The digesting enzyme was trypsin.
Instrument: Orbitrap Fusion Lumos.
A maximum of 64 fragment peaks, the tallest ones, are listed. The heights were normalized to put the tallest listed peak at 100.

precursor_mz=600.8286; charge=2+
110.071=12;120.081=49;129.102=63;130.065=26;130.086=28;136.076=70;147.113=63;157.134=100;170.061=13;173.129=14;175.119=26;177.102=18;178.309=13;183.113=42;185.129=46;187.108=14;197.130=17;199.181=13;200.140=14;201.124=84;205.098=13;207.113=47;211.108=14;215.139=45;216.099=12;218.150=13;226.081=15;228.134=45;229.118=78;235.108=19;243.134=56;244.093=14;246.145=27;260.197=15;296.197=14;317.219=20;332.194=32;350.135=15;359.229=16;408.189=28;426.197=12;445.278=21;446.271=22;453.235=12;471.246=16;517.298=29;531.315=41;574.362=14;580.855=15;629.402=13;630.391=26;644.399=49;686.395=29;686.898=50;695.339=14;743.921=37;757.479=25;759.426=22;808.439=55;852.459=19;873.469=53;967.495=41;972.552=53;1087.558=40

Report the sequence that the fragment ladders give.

Neutral precursor mass: 1199.643 Da, from m/z 600.8286 at charge 2+.

The y series goes from the C-terminus, and its starting value is water plus a proton (19.018):
y1 147.113: +128.095 = K
y2 260.197: +113.084 = L/I
y3 317.219: +57.022 = G
y5 517.298: +200.079 = a gap that fits A + E, or C + P (order open)
y6 630.391: +113.093 = L/I
y7 759.426: +129.035 = E
y8 873.469: +114.043 = N
y10 1087.558: +214.089 = a gap that fits D + V (order open)
Last y -> MH+ (whole peptide): 113.09 = L/I

From these steps alone: L[214.089 Da]NEL[200.079 Da]GLK. L is written for L/I.

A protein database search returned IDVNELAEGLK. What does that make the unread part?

The gap of 214.089 is DV, calculated 214.095.
The gap of 200.079 is AE, calculated 200.080.
Peptide mass: 1199.640 Da (calculated).

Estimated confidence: 99%
Peaks accounted for:
147.113  y1
260.197  y2
317.219  y3
517.298  y5
630.391  y6
759.426  y7
873.469  y8
1087.558  y10
229.118  b2
129.102  y1-H2O
130.086  y1-NH3
211.108  b2-H2O
201.124  a2